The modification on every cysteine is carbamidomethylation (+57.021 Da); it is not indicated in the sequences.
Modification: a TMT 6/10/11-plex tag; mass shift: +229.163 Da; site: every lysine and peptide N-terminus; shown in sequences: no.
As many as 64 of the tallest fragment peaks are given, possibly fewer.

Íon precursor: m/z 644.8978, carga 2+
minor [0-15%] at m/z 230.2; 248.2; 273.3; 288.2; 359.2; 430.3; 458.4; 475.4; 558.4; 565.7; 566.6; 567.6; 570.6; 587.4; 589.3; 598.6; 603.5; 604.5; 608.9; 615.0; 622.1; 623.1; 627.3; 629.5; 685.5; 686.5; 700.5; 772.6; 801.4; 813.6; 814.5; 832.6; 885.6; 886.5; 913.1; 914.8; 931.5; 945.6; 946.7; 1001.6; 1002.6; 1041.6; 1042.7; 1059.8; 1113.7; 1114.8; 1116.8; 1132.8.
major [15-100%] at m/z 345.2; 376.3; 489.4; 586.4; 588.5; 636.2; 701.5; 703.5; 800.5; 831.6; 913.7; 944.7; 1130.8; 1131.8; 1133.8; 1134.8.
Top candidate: DLQDVLK [tentative] / DLQDVIK [tentative]
Measured neutral mass: 1287.781 Da
Annotated peaks, assuming the first: b1 345.2 | y1 376.3 | a2 430.3 | b2 458.4 | y2 489.4 | a3 558.4 | b3 586.4 | b3 iso1 587.4 | y3 588.5 | parent-H2O^2 636.2 | y4-H2O 685.5 | b4 701.5 | y4 703.5 | b5 800.5 | b5 iso1 801.4 | y5-H2O 813.6 | y5-NH3 814.5 | y5 831.6 | y5 iso1 832.6 | b6 913.7 | b6 iso1 914.8 | y6 944.7 | y6 iso1 945.6

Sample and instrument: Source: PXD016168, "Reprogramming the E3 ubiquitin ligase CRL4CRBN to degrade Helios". The biological source of the sample is Homo sapiens. Sample conditions: run type: fraction series; strain: Jurkat; material: cells; health: T-cell acute lymphoblastic leukemia cell line; time: 4 hours; tmt channels: vehicle (DMSO) x3, ALV1 1 µM, ALV2 1 µM; fraction: 18. The sample was digested using trypsin. Instrument and fragmentation method: Orbitrap Fusion Lumos, CID. MS2 resolution: low (0.5 m/z tolerance).